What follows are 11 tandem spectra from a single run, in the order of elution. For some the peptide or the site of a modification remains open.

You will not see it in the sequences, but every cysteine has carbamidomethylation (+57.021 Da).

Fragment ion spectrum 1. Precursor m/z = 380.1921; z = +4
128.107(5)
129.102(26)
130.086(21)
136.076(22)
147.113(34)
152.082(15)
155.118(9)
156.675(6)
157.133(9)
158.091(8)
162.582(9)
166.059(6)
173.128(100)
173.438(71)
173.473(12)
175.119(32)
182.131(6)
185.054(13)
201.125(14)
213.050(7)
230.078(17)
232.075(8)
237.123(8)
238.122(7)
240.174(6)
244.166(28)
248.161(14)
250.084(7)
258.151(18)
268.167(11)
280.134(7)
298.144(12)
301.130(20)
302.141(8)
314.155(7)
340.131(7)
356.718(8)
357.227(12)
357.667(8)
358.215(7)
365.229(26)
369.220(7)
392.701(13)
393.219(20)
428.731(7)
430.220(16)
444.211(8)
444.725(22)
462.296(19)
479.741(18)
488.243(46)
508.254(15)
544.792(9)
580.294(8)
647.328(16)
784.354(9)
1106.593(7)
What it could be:
1) SLDNISSHRDFAR - 99%
Theoretical neutral mass: 1516.7383 Da | Cleavages seen: 7 of 12 | Species: Fusobacterium nucleatum | Residues the ladder does not order: S1-L2, D3-N4, S7-R9, F11-A12
Marked peaks: 158.091 is y1-NH3; 173.128 is a2; 175.119 is y1; 201.125 is b2; 298.144 is b3-H2O; 392.701 is y6-NH3 2+; 393.219 is y3; 444.725 is y7 2+; 488.243 is y8 2+; 508.254 is y4; 544.792 is y9 2+; 647.328 is y5-NH3

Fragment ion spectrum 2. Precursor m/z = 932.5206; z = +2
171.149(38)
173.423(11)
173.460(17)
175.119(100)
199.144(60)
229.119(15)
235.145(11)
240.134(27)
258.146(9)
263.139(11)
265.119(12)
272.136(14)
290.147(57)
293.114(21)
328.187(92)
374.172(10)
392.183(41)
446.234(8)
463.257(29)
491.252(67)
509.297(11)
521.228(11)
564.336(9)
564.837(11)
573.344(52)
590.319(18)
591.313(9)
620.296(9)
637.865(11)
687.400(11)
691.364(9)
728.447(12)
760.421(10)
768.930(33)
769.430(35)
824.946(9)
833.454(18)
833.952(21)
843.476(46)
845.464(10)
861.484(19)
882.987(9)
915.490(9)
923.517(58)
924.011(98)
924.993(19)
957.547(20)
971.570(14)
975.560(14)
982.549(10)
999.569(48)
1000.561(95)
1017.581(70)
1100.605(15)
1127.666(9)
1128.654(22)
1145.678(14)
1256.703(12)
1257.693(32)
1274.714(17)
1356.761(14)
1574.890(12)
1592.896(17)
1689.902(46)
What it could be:
1) VVEYVEKPVIVYRDR - 99%
Theoretical neutral mass: 1863.0254 Da | Cleavages seen: 9 of 14 | Species: Fusobacterium nucleatum | Residues the ladder does not order: P8-R13
Marked peaks: 171.149 is a2; 175.119 is y1; 199.144 is b2; 229.119 is VE internal; 235.145 is YV-CO internal; 240.134 is EK-H2O internal; 258.146 is EK internal; 263.139 is YV internal; 265.119 is EY-CO internal; 272.136 is y2-H2O; 290.147 is y2; 293.114 is EY internal; 328.187 is b3; 374.172 is VEY-H2O internal; 392.183 is VEY internal; 463.257 is a4; 491.252 is b4; 509.297 is y8 2+; 521.228 is EYVE internal; 564.336 is y9-H2O 2+; 564.837 is y9-H2O 2+ iso1; 573.344 is y9 2+; 590.319 is b5; 637.865 is y10 2+; 687.400 is y11 2+; 728.447 is PVIVYR internal; 760.421 is y12-NH3 2+; 768.930 is y12 2+; 769.430 is y12 2+ iso1; 824.946 is y13-NH3 2+; 833.454 is y13 2+; 833.952 is y13 2+ iso1; 845.464 is b14 2+; 882.987 is y14 2+; 923.517 is prec-H2O 2+; 924.011 is prec-NH3 2+; 999.569 is y8-H2O; 1000.561 is y8-NH3; 1017.581 is y8; 1127.666 is y9-H2O; 1128.654 is y9-NH3; 1145.678 is y9; 1256.703 is y10-H2O; 1257.693 is y10-NH3; 1274.714 is y10; 1356.761 is y11-NH3; 1574.890 is b13

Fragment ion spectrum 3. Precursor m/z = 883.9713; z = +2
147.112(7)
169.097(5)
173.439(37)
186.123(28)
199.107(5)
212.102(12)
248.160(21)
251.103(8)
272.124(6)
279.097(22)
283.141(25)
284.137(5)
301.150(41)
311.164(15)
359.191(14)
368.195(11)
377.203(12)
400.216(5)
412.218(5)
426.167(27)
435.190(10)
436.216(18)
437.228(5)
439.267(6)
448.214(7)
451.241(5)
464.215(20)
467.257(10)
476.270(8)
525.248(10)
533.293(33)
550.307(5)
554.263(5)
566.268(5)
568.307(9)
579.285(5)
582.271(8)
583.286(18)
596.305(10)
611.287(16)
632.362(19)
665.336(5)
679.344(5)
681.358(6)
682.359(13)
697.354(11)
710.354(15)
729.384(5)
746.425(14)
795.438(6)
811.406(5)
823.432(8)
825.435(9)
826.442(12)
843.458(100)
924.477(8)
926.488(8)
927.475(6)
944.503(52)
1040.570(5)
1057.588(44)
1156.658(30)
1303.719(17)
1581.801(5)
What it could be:
1) GKDYFVITPNVGVETK - 99%
Theoretical neutral mass: 1765.9251 Da | Cleavages seen: 13 of 15 | Species: Fusobacterium nucleatum | Residues the ladder does not order: G1-K2, P9-N10
Marked peaks: 147.112 is y1; 169.097 is b2-NH3; 186.123 is b2; 199.107 is TP internal; 212.102 is PN internal; 248.160 is y2; 251.103 is DY-CO internal; 279.097 is DY internal; 283.141 is b3-H2O; 301.150 is b3; 359.191 is y3-H2O; 368.195 is PNVG internal; 377.203 is y3; 412.218 is TPNV internal; 426.167 is DYF internal; 436.216 is a4; 464.215 is b4; 467.257 is PNVGV internal; 476.270 is y4; 533.293 is y5; 554.263 is KDYF internal; 583.286 is a5; 596.305 is PNVGVE internal; 611.287 is b5; 632.362 is y6; 682.359 is a6; 710.354 is b6; 729.384 is y7-NH3; 795.438 is a7; 823.432 is b7; 825.435 is y8-H2O; 826.442 is y8-NH3; 843.458 is y8; 924.477 is b8; 926.488 is y9-H2O; 927.475 is y9-NH3; 944.503 is y9; 1040.570 is y10-NH3; 1057.588 is y10; 1156.658 is y11; 1303.719 is y12; 1581.801 is y14

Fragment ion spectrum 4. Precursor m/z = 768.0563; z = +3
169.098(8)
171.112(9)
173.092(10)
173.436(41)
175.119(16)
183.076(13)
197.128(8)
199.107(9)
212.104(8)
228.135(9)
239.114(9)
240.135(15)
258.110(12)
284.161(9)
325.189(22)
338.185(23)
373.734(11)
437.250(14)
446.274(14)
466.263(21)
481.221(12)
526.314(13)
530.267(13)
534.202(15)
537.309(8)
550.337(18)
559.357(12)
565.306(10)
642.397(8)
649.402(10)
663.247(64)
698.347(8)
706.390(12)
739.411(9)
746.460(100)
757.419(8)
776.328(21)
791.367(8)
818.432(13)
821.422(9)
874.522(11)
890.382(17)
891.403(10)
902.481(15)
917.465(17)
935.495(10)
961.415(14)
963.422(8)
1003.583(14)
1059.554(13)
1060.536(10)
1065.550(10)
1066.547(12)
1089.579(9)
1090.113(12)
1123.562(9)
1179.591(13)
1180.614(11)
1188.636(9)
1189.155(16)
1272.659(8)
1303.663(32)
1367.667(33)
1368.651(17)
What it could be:
1) EAGIQVTHVPFGGSTDM[Oxidation]ISALR - 90%
Theoretical neutral mass: 2301.1423 Da | Cleavages seen: 7 of 21 | Species: Fusobacterium nucleatum | Residues the ladder does not order: E1-G3, I4-V9, P10-T15, S19-L21
Marked peaks: 173.092 is a2; 175.119 is y1; 183.076 is b2-H2O; 258.110 is b3; 446.274 is y4; 559.357 is y5; 642.397 is y6-CH4SO; 706.390 is y6; 757.419 is y7-CH4SO; 821.422 is y7; 935.495 is b9; 1303.663 is y13-CH4SO; 1367.667 is y13

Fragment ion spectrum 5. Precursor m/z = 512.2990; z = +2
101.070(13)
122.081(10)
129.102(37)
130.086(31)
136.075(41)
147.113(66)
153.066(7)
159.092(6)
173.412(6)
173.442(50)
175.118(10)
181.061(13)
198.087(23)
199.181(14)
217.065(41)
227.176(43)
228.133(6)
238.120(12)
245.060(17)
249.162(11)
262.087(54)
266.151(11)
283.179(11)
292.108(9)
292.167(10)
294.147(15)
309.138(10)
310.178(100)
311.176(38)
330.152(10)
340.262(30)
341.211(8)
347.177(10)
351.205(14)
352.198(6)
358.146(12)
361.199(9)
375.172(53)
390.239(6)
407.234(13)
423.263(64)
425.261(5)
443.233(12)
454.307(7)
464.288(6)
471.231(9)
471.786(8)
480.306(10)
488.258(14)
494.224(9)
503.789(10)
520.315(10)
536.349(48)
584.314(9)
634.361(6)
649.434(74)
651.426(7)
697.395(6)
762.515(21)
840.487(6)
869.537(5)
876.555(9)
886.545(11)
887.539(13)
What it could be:
1) M[Oxidation]NILILYK - 99%
Theoretical neutral mass: 1022.5834 Da | Cleavages seen: 7 of 7 | Species: Fusobacterium nucleatum | Residues the ladder does not order: none
Marked peaks: 129.102 is y1-H2O; 130.086 is y1-NH3; 136.075 is immonium Y; 147.113 is y1; 198.087 is b2-CH4SO; 199.181 is IL-CO internal; 227.176 is IL internal; 245.060 is b2-NH3; 262.087 is b2; 292.167 is y2-H2O; 310.178 is y2; 340.262 is ILI internal; 347.177 is a3; 358.146 is b3-NH3; 375.172 is b3; 390.239 is ILY internal; 423.263 is y3; 454.307 is NILI internal; 471.231 is b4-NH3; 480.306 is prec-CH4SO 2+; 488.258 is b4; 503.789 is prec-NH3 2+; 536.349 is y4; 584.314 is b5-NH3; 649.434 is y5; 697.395 is b6-NH3; 762.515 is y6; 876.555 is y7

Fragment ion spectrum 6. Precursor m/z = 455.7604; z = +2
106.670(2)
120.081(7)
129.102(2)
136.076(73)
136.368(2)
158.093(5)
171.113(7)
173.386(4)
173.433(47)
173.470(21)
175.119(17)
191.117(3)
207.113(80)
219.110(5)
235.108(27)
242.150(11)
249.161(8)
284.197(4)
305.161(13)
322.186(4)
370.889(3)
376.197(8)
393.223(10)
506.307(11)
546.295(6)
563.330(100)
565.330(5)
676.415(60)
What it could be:
1) AYIGLAFR - 99%
Theoretical neutral mass: 909.5072 Da | Cleavages seen: 6 of 7 | Species: Fusobacterium nucleatum | Residues the ladder does not order: A1-Y2
Marked peaks: 120.081 is immonium F; 136.076 is immonium Y; 158.093 is y1-NH3; 171.113 is IG internal; 175.119 is y1; 207.113 is a2; 235.108 is b2; 242.150 is GLA internal; 284.197 is IGL internal; 305.161 is y2-NH3; 322.186 is y2; 376.197 is y3-NH3; 393.223 is y3; 506.307 is y4; 546.295 is y5-NH3; 563.330 is y5; 676.415 is y6

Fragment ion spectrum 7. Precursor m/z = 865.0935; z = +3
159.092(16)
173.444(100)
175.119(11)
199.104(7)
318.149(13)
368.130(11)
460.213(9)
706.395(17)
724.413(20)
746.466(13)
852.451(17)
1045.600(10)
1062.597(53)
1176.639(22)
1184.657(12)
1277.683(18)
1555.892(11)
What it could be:
1) IGM[Oxidation]YVDTSGVNYTNPIQGLEHLR - 90%
Theoretical neutral mass: 2592.2642 Da | Cleavages seen: 6 of 22 | Species: Fusobacterium nucleatum | Residues the ladder does not order: I1-M3, Y4-Y12, P15-Q17, G18-L22
Marked peaks: 175.119 is y1; 318.149 is b3; 706.395 is y6-H2O; 724.413 is y6; 1062.597 is y9; 1176.639 is y10; 1277.683 is y11

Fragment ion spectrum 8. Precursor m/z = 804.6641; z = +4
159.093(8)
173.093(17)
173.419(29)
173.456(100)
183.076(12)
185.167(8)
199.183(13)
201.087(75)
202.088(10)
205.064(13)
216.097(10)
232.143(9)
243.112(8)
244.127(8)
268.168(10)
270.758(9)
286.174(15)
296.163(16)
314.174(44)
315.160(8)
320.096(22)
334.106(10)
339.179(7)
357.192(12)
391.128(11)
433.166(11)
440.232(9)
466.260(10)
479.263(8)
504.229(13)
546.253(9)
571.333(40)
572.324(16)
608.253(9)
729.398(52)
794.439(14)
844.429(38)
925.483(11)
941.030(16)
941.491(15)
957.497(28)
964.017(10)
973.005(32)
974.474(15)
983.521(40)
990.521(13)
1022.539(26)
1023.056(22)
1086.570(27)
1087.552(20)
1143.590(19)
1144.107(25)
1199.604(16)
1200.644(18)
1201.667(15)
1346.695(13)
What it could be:
1) EALLGM[Oxidation]DALNQVEIDKIM[Oxidation]LELDGTPNKGR - 90%
Theoretical neutral mass: 3214.6214 Da | Cleavages seen: 13 of 28 | Species: Fusobacterium nucleatum | Residues the ladder does not order: E1-A2, L4-L9, N10-Q11, E13-D15, K16-I17, M18-L19, G23-T24, P25-K27, G28-R29
Marked peaks: 173.093 is a2; 183.076 is b2-H2O; 201.087 is b2; 202.088 is b2 iso1; 205.064 is GM[Oxidation] internal; 232.143 is y2; 286.174 is y5 2+; 296.163 is b3-H2O; 314.174 is b3; 334.106 is M[Oxidation]DA internal; 391.128 is GM[Oxidation]DA internal; 466.260 is b5-H2O; 479.263 is y9 2+; 571.333 is y5; 729.398 is y7; 794.439 is y14 2+; 844.429 is y8; 957.497 is y9; 964.017 is y17-H2O 2+; 973.005 is y17 2+; 1022.539 is y18 2+; 1086.570 is y10; 1143.590 is y20 2+; 1346.695 is y12

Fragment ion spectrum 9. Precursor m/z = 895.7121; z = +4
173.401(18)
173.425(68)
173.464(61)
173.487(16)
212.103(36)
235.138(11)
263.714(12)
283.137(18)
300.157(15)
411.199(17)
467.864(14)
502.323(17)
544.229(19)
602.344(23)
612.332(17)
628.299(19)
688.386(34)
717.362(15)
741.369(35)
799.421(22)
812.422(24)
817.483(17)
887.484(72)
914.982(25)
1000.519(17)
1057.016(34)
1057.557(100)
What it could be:
1) KPSDEAIASYDKLFYVGIDPNAQGIAQGELIEK - 60%
Marked peaks: 283.137 is PNA internal; 300.157 is GEL internal; 411.199 is PNAQ internal; 502.323 is y4; 628.299 is b6; 688.386 is y6; 741.369 is b7; 799.421 is y7-NH3; 812.422 is b8; 887.484 is y8; 1057.016 is b19 2+

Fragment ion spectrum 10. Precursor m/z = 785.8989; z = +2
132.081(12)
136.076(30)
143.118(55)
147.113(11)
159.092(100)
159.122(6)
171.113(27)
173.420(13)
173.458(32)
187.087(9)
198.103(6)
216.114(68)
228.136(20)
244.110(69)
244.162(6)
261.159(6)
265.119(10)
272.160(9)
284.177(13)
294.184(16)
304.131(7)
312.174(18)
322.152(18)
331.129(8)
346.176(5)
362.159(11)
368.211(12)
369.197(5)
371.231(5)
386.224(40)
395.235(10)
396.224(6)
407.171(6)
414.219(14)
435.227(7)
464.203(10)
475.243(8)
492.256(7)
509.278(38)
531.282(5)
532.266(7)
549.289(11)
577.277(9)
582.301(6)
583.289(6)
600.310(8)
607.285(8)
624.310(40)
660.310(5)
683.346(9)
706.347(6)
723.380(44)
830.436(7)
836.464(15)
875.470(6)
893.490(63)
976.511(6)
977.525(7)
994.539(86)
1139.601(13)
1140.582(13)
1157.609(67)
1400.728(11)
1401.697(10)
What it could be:
1) GIGWYTGIVDNTFK - 99%
Theoretical neutral mass: 1569.7827 Da | Cleavages seen: 12 of 13 | Species: Fusobacterium nucleatum | Residues the ladder does not order: G1-I2
Marked peaks: 136.076 is immonium Y; 143.118 is a2; 147.113 is y1; 159.092 is immonium W; 171.113 is b2; 228.136 is b3; 244.110 is GW internal; 294.184 is y2; 331.129 is DNT internal; 371.231 is TGIV internal; 386.224 is a4; 395.235 is y3; 414.219 is b4; 435.227 is YTGI internal; 492.256 is y4-NH3; 509.278 is y4; 549.289 is a5; 577.277 is b5; 607.285 is y5-NH3; 624.310 is y5; 660.310 is b6-H2O; 706.347 is y6-NH3; 723.380 is y6; 830.436 is b8-H2O; 836.464 is y7; 875.470 is y8-H2O; 893.490 is y8; 976.511 is y9-H2O; 977.525 is y9-NH3; 994.539 is y9; 1139.601 is y10-H2O; 1140.582 is y10-NH3; 1157.609 is y10; 1400.728 is y12

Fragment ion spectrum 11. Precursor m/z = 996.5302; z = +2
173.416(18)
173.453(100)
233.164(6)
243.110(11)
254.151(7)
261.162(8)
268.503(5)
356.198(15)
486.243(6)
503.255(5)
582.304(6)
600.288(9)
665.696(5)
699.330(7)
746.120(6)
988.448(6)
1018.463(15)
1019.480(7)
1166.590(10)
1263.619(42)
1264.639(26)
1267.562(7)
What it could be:
1) FLNQLLPPFEEVGFDVK - 90%
Theoretical neutral mass: 1991.0404 Da | Cleavages seen: 4 of 16 | Species: Fusobacterium nucleatum | Residues the ladder does not order: F1-L2, N3-Q4, P8-K17
Marked peaks: 233.164 is a2; 261.162 is b2; 486.243 is b4-NH3; 503.255 is b4; 699.330 is PPFEEV internal; 1166.590 is y10; 1263.619 is y11

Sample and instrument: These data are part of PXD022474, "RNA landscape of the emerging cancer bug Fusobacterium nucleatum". Taxonomy: Fusobacterium nucleatum subsp. nucleatum ATCC 23726. Sample details: strain: ATCC 23726. Enzymatic digestion was performed using trypsin. MS/MS on Orbitrap Fusion, fragmentation by HCD.